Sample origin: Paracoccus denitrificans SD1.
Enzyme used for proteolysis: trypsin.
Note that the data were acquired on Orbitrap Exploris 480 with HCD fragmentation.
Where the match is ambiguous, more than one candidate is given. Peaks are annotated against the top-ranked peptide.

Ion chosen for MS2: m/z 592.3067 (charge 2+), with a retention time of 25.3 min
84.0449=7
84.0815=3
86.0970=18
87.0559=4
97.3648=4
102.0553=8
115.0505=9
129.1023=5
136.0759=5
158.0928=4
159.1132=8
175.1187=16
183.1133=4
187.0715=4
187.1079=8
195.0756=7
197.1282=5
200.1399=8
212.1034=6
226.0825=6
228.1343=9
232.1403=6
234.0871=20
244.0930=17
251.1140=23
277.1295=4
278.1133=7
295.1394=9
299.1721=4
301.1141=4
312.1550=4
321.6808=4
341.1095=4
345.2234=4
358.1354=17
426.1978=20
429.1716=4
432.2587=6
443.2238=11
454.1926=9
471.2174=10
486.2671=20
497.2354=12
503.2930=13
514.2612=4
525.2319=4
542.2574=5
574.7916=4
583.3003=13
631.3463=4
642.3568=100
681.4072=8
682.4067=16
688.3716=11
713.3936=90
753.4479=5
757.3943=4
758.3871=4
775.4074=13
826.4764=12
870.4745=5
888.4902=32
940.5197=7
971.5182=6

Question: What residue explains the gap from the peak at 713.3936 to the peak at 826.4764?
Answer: A gap of 113.0828 fits leucine or isoleucine (L/I), residue mass 113.0841.

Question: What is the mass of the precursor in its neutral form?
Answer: Neutral mass: 1182.599 Da; formula: (m/z − 1.00728) × 2.

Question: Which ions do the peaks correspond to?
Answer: 175.1187 -> y1 +R | 642.3568 -> y6 | 321.6808 -> y6++ | 713.3936 -> y7 +A | 826.4764 -> y8 +I | 940.5197 -> y9 +N | 115.0505 -> b2 +GG | 244.0930 -> b3 +E | 358.1354 -> b4 +N | 471.2174 -> b5 +I | 542.2574 -> b6 +A | 158.0928 -> y1-NH3 | 226.0825 -> b3-H2O | 341.1095 -> b4-NH3 | 454.1926 -> b5-NH3 | 525.2319 -> b6-NH3 | 87.0559 -> a2 | 443.2238 -> a5 | 514.2612 -> a6 | 583.3003 -> p-H2O++ | 187.0715 -> int GE | 200.1399 -> int NI-CO | 228.1343 -> int NI | 299.1721 -> int NIA | 301.1141 -> int GEN | 84.0449 -> imm(E-H2O) | 86.0970 -> imm(L/I) | 102.0553 -> imm(E)

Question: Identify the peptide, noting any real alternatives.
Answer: GGENIAPAAVER
ID confidence: almost certain, 99%